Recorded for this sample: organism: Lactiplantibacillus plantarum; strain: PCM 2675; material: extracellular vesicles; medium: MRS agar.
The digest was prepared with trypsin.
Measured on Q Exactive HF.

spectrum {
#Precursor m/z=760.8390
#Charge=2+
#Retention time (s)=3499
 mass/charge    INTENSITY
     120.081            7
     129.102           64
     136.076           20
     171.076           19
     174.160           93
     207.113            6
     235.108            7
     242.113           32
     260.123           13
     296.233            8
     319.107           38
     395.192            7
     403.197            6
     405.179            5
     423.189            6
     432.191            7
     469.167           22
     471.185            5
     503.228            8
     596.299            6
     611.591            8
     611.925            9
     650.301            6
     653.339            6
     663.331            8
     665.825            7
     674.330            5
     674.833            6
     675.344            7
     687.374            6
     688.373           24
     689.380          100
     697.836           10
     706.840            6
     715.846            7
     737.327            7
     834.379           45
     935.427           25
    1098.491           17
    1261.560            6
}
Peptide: STAYYTPSFAIHM[Dioxidation] (likely, 80%)
Observed mass: 1519.663 Da
Peak identities:
319.107 y2
432.191 y3
503.228 y4
650.301 y5
737.327 y6
834.379 y7
935.427 y8
1098.491 y9
1261.560 y10
260.123 b3
423.189 b4
171.076 b2-H2O
242.113 b3-H2O
405.179 b4-H2O
395.192 a4
403.197 internal PSFA
653.339 internal PSFAIH
120.081 immonium F
136.076 immonium Y